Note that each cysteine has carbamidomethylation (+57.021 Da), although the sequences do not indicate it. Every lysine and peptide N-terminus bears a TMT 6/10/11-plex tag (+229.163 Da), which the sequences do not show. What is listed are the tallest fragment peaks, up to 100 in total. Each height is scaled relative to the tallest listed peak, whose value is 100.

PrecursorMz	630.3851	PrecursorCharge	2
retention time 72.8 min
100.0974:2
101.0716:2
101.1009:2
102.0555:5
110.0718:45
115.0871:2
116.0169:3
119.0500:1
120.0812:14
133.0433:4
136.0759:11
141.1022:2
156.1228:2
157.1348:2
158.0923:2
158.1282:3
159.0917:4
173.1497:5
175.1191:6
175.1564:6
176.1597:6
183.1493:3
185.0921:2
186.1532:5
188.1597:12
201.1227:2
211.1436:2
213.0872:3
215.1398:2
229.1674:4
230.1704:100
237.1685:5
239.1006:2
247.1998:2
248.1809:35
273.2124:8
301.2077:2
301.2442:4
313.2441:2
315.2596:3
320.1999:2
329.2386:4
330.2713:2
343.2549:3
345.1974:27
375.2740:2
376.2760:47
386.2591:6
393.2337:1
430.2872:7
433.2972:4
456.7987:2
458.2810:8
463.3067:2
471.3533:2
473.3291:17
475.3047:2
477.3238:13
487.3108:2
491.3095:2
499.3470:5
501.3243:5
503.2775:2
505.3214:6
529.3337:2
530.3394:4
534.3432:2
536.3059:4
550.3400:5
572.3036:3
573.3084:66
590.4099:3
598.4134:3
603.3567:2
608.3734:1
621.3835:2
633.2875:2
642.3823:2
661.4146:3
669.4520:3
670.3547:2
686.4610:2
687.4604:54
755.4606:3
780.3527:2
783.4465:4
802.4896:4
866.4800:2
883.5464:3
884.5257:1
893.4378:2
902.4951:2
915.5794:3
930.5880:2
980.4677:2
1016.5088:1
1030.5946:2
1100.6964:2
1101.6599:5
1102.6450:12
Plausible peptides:
#1 DLDPLTK | firm
Mods: only the fixed ones
Elemental formula: C51[13C]8H100N10[15N]2O17
Explained intensity: 48%
Bond coverage: 6 of 6
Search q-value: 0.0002
Order not fixed by the main ion series: none
Peak annotations: 230.1704: intact tag, 345.1974: b1, 376.2760: y1, 393.2337: y5-17(2+), 430.2872: a2, 458.2810: b2, 477.3238: y2, 573.3084: b3, 590.4099: y3, 621.3835: precursor-18(2+), 669.4520: y4-18, 670.3547: b4, 687.4604: y4, 783.4465: b5, 802.4896: y5, 866.4800: b6-18, 915.5794: y6

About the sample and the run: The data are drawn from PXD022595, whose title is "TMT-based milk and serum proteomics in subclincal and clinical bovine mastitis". Species of origin: Bos taurus. BCA protein assay; 35 µg protein reduced (DTT), alkylated (IAA), acetone-precipitated, trypsin-digested; TMT sixplex labelling with pooled internal standard; DDA LC-MS/MS on Q Exactive. Experimental condition: material: serum. The proteins had been digested by trypsin. Which instrument? Q Exactive.